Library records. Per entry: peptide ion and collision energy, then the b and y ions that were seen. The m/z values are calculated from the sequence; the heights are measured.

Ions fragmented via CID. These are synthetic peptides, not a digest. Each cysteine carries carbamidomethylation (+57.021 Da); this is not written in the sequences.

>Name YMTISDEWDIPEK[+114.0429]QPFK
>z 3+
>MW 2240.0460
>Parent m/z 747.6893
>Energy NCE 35
MZ	rel. int. [%]	label
295.111	10.0	b2
391.234	4.0	y3
396.159	4.0	b3
494.267	33.0	y7^2
509.243	2.0	b4
519.293	2.0	y4
550.809	11.0	y8^2
596.275	2.0	b5
608.322	2.0	y9^2
701.362	3.0	y10^2
711.302	3.0	b6
761.430	2.0	y5
765.883	2.0	y11^2
823.396	6.0	y12^2
840.344	1.0	b7
866.912	21.0	y13^2
890.473	2.0	y6
923.455	17.0	y14^2
974.443	100.0	b15^2
987.526	17.0	y7
1039.499	5.0	y16^2
1100.610	2.0	y8
1141.451	3.0	b9
1254.535	1.0	b10

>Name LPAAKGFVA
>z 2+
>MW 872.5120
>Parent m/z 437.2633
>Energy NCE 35
MZ	rel. int. [%]	label
211.144	6.0	b2
282.181	2.0	b3
336.192	4.0	y3
353.218	1.0	b4
380.721	100.0	y8^2
393.213	23.0	y4
481.313	2.0	b5
521.308	1.0	y5
592.345	4.0	y6
663.382	23.0	y7
685.403	3.0	b7
760.435	7.0	y8
784.472	5.0	b8

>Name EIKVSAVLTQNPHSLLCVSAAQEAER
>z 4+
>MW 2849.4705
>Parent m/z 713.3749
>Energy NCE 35
MZ	rel. int. [%]	label
243.134	2.1	b2
304.162	18.6	y2
316.654	4.1	y5^2
352.172	5.2	y6^2
364.221	2.1	b7^2
371.229	1.0	b3
375.199	24.7	y3
387.691	5.2	y7^2
420.763	4.1	b8^2
431.207	12.4	y8^2
470.297	3.1	b4
471.287	9.3	b9^2
473.265	1.0	b13^3
480.741	8.2	y9^2
502.275	1.0	b14^3
504.241	43.3	y4
524.260	2.1	y14^3
535.316	7.2	b10^2
539.970	5.2	b15^3
556.611	3.1	y15^3
557.329	3.1	b5
560.756	7.2	y10^2
577.665	15.5	b16^3
592.338	9.3	b11^2
594.625	8.2	y16^3
617.298	7.2	y11^2
628.366	17.5	b6
631.008	57.7	b17^3
632.300	83.5	y5
637.311	5.2	y17^3
640.864	5.2	b12^2
664.031	45.4	b18^3
670.994	11.3	y18^3
673.840	4.1	y12^2
693.042	25.8	b19^3
703.337	96.9	y6
716.721	2.1	b20^3
717.356	2.1	y13^2
727.435	6.2	b7
740.400	37.1	b21^3
741.711	34.0	y20^3
752.910	2.1	b14^2
765.390	4.1	y21^3
774.374	54.6	y7
783.086	6.2	b22^3
785.886	3.1	y14^2
794.401	8.2	y22^3
809.452	24.7	b15^2
826.100	70.1	b23^3
827.424	27.8	y23^3
834.412	8.2	y15^2
840.519	16.5	b8
849.779	41.2	b24^3
861.406	57.7	y8
865.994	73.2	b16^2
870.122	5.2	y24^3
891.434	17.5	y16^2
892.794	46.4	b25^3
907.817	5.2	y25^3
941.567	6.2	b9
946.009	100.0	b17^2
955.463	8.2	y17^2
960.474	13.4	y9
995.543	58.7	b18^2
1005.987	5.2	y18^2
1039.059	16.5	b19^2
1069.625	3.1	b10
1074.578	18.6	b20^2
1110.096	17.5	b21^2
1112.063	2.1	y20^2
1120.505	3.1	y10
1174.126	2.1	b22^2
1183.668	2.1	b11
1280.721	2.1	b12

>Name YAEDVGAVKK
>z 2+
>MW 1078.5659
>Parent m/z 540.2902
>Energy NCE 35
MZ	rel. int. [%]	label
235.108	38.6	b2
275.208	8.8	y2
301.205	3.5	y6^2
358.719	5.3	y7^2
364.150	14.0	b3
374.276	8.8	y3
423.240	24.6	y8^2
445.313	14.0	y4
458.759	43.8	y9^2
467.237	12.3	b9^2
479.177	42.1	b4
502.335	52.6	y5
578.246	15.8	b5
601.403	68.4	y6
706.304	8.8	b7
716.430	52.6	y7
805.373	19.3	b8
845.473	100.0	y8
916.510	19.3	y9
933.468	17.5	b9

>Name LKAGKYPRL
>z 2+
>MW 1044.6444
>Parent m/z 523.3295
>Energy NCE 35
MZ	rel. int. [%]	label
242.186	16.0	b2
313.223	8.0	b3
338.711	1.0	y5^2
367.221	1.0	y6^2
370.245	2.0	b4
385.256	13.0	y3
402.740	31.0	y7^2
457.782	21.0	b8^2
466.787	96.0	y8^2
498.340	12.0	b5
548.319	31.0	y4
661.403	3.0	b6
676.414	7.0	y5
733.436	33.0	y6
804.473	100.0	y7

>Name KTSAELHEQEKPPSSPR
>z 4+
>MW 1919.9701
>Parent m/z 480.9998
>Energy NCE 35
MZ	rel. int. [%]	label
159.095	1.4	b3^2
175.119	4.2	y1
230.150	9.9	b2
256.817	2.8	y7^3
259.134	11.3	b5^2
272.172	7.0	y2
299.487	1.4	b8^3
315.676	2.8	b6^2
317.182	7.0	b3
320.674	38.0	y6^2
342.173	1.4	b9^3
359.204	5.6	y3
384.206	7.0	b7^2
384.722	7.0	y7^2
385.532	4.2	y10^3
388.219	8.5	b4
427.886	15.5	b11^3
431.218	14.1	y11^3
446.236	14.1	y4
449.243	60.5	y8^2
460.237	33.8	b12^3
468.913	97.2	y12^3
492.588	2.8	b13^3
511.927	2.8	y13^3
512.757	5.6	b9^2
513.272	9.9	y9^2
517.262	11.3	b5
521.599	8.5	b14^3
535.606	11.3	y14^3
543.289	18.3	y5
564.616	47.9	y15^3
577.278	9.9	b10^2
577.794	28.2	y10^2
582.960	7.0	b16^3
598.299	100.0	y16^3
630.346	9.9	b6
640.341	16.9	y6
641.325	19.7	b11^2
646.323	12.7	y11^2
702.865	2.8	y12^2
767.405	4.2	b7
768.436	4.2	y7
802.905	5.6	y14^2
1025.537	1.4	y9

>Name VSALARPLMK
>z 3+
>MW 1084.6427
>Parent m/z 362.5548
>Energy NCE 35
MZ	rel. int. [%]	label
147.113	1.0	y1
187.108	12.0	b2
299.687	2.0	b6^2
414.760	8.0	y7^2
450.278	83.0	y8^2
470.276	2.0	b9^2
488.290	3.0	y4
493.794	100.0	y9^2

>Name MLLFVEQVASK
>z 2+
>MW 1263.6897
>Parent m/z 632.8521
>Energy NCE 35
MZ	rel. int. [%]	label
234.145	19.0	y2
245.132	34.0	b2
305.182	15.0	y3
358.216	39.0	b3
404.250	16.0	y4
505.284	21.0	b4
510.790	30.0	y9^2
532.309	17.0	y5
567.332	3.0	y10^2
604.353	30.0	b5
661.352	61.0	y6
733.395	11.0	b6
760.420	71.0	y7
861.454	10.0	b7
907.488	100.0	y8
960.522	19.0	b8
1020.572	73.0	y9
1031.559	43.0	b9
1118.591	8.0	b10
1133.656	4.0	y10

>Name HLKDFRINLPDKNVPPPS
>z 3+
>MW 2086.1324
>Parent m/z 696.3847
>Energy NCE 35
MZ	rel. int. [%]	label
203.103	3.0	y2
251.150	8.0	b2
300.155	15.0	y3
379.245	2.0	b3
397.208	33.0	y4
399.224	2.0	b6^2
494.272	8.0	b4
496.277	1.0	y5
512.788	1.0	b8^2
569.330	7.0	b9^2
589.314	2.0	y11^2
617.856	1.0	b10^2
641.341	1.0	b5
675.370	7.0	b11^2
738.414	3.0	y7
739.417	5.0	b12^2
796.439	6.0	b13^2
797.442	45.0	b6
845.973	100.0	b14^2
854.954	9.0	y15^2
894.499	22.0	b15^2
910.526	12.0	b7
919.002	42.0	y16^2
943.026	5.0	b16^2
950.494	4.0	y9
975.544	10.0	y17^2
991.552	1.0	b17^2
1024.569	1.0	b8
1137.653	5.0	b9

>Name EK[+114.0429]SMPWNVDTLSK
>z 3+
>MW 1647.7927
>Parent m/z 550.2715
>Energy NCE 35
MZ	rel. int. [%]	label
186.598	2.0	b2^2
234.145	8.0	y2
282.155	1.0	y5^2
295.634	1.0	b4^2
331.690	9.0	y6^2
344.160	5.0	b5^2
347.229	3.0	y3
372.188	7.0	b2
388.711	31.0	y7^2
437.200	36.0	b6^2
448.277	16.0	y4
459.220	3.0	b3
494.221	43.0	b7^2
530.277	41.0	y9^2
543.755	9.0	b8^2
563.304	100.0	y5
590.260	19.0	b4
595.797	6.0	y10^2
601.269	7.0	b9^2
639.313	6.0	y11^2
651.793	4.0	b10^2
662.372	84.0	y6
687.313	12.0	b5
708.335	7.0	b11^2
751.851	4.0	b12^2
760.382	7.0	y12^2
776.415	82.0	y7
873.392	16.0	b6
962.494	4.0	y8
987.435	4.0	b7
1059.547	2.0	y9

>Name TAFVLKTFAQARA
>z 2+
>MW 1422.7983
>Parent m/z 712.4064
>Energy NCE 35
MZ	rel. int. [%]	label
246.156	2.0	y2
317.193	3.0	y3
320.160	19.0	b3
419.229	15.0	b4
445.252	8.0	y4
446.754	4.0	y8^2
503.296	5.0	y9^2
516.289	16.0	y5
532.313	13.0	b5
552.830	10.0	y10^2
554.313	1.0	b10^2
589.832	2.0	b11^2
626.364	38.0	y11^2
660.408	5.0	b6
661.883	5.0	y12^2
663.357	30.0	y6
667.883	34.0	b12^2
761.456	13.0	b7
764.405	100.0	y7
892.500	64.0	y8
908.524	5.0	b8
979.561	5.0	b9
1005.584	44.0	y9
1104.652	9.0	y10
1107.620	3.0	b10
1178.657	1.0	b11
1251.721	2.0	y11

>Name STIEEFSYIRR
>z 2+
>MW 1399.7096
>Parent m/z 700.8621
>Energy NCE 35
MZ	rel. int. [%]	label
302.171	2.1	b3
331.220	4.3	y2
347.703	4.3	y5^2
421.238	92.5	y6^2
431.214	8.6	b4
444.304	9.7	y3
485.759	100.0	y7^2
550.280	9.7	y8^2
560.256	8.6	b5
606.822	33.3	y9^2
607.367	25.8	y4
613.806	4.3	b10^2
657.346	23.7	y10^2
694.399	11.8	y5
707.325	2.1	b6
794.357	2.1	b7
841.468	23.7	y6
957.420	6.5	b8
970.510	7.5	y7
1099.553	5.4	y8
1226.605	57.0	b10

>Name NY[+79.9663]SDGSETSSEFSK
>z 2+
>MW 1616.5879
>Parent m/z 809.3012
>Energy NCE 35
MZ	rel. int. [%]	label
234.145	1.0	y2
358.080	62.0	b2
381.213	21.0	y3
393.187	2.0	y7^2
445.112	17.0	b3
457.709	3.0	y8^2
501.225	2.0	y9^2
510.256	18.0	y4
560.139	24.0	b4
587.249	7.0	y11^2
597.288	34.0	y5
617.160	7.0	b5
630.765	4.0	y12^2
684.320	66.0	y6
704.192	11.0	b6
752.280	12.0	y13^2
785.368	49.0	y7
833.235	11.0	b7
914.410	32.0	y8
934.283	21.0	b8
1001.442	26.0	y9
1021.315	9.0	b9
1058.464	52.0	y10
1108.347	5.0	b10
1173.491	63.0	y11
1237.389	13.0	b11
1260.523	100.0	y12
1384.458	13.0	b12
1471.490	8.0	b13